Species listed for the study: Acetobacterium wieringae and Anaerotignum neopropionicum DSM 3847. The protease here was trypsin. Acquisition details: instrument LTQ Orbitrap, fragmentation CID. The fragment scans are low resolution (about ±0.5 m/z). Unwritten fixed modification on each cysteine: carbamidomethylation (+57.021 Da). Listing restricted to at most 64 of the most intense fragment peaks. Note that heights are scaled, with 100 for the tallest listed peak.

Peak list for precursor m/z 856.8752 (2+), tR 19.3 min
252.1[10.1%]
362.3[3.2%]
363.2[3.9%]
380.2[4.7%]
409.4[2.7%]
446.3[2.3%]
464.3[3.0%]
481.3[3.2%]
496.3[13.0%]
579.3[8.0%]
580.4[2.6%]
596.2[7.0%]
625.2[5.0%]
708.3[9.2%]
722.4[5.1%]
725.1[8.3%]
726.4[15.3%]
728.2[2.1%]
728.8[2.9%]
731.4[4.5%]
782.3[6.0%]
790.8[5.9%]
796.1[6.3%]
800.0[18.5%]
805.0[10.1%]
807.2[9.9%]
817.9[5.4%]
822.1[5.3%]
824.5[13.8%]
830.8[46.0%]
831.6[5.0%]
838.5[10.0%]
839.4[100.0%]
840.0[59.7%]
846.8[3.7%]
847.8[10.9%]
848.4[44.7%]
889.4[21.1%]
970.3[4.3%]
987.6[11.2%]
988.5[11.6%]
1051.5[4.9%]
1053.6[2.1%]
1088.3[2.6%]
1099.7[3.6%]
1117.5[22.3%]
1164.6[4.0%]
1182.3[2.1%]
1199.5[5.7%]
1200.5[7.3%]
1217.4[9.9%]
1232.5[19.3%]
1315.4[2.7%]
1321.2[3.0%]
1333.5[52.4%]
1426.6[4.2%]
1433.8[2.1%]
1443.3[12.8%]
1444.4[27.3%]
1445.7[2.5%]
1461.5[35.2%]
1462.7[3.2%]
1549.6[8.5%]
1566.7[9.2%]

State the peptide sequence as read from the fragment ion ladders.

The uncharged mass of the precursor at m/z 856.8752 (2+) is 1711.736 Da.

From a start of water plus a proton (19.018), the y ions read from the C-terminal end:
y(n) 409.4: +390.4 = residues left unassigned
y(n) 496.3: +86.9 = S
y(n) 625.2: +128.9 = E
y(n) 726.4: +101.2 = T
y(n) 889.4: +163.0 = Y
y(n) 988.5: +99.1 = V
y(n) 1117.5: +129.0 = E
y(n) 1232.5: +115.0 = D
y(n) 1333.5: +101.0 = T
y(n) 1461.5: +128.0 = K/Q
Delta (MH+ - last y): 251.2 = maybe H + N; order not shown

Here is the b series, read from the N-terminus and starting from a proton (1.007):
b2 252.1: +251.1 = maybe H + N; order not shown
b3 380.2: +128.1 = K/Q
b4 481.3: +101.1 = T
b5 596.2: +114.9 = D
b6 725.1: +128.9 = E
b7 824.5: +99.4 = V
b8 987.6: +163.1 = Y
b9 1088.3: +100.7 = T
b10 1217.4: +129.1 = E
b(n) 1566.7: +349.3 = maybe W + Y; order not shown
Taking water and the last b ion from MH+ leaves 128.0 = K/Q

From b 1566.7, y 409.4 and the neutral mass: 262.3 = maybe D + F, or D + M(+15.99), or M + M, or V + Y; order not shown

Combined: [251.1](K/Q)TDEVYTES[262.3](K/Q). These steps give only the mass of each gap.

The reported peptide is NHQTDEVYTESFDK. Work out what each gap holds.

Gap 251.1 -> NH (251.102)
Gap 262.3 -> FD (262.095)
The peptide's calculated mass is 1711.733 Da.

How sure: 99%
Marked peaks: b2 (252.1), b3-H2O (362.3), b3-NH3 (363.2), b3 (380.2), y3 (409.4), b4-NH3 (464.3), b4 (481.3), y4 (496.3), b5-NH3 (579.3), b5-NH3 M+1 (580.4), b5 (596.2), y5 (625.2), b6-NH3 or y6-H2O (708.3), b6 (725.1), y6 (726.4), y12^2 (731.4), y13^2 (800.0), b7-NH3 (807.2), b7 (824.5), prec-H2O^2 (847.8), y7 (889.4), b8 (987.6), y8 (988.5), b9 (1088.3), y9-H2O (1099.7), y9 (1117.5), b10-H2O (1199.5), b10-NH3 (1200.5), b10 (1217.4), y10 (1232.5), y11 (1333.5), y12 (1461.5), y12 M+1 (1462.7), b13-NH3 (1549.6), b13 (1566.7)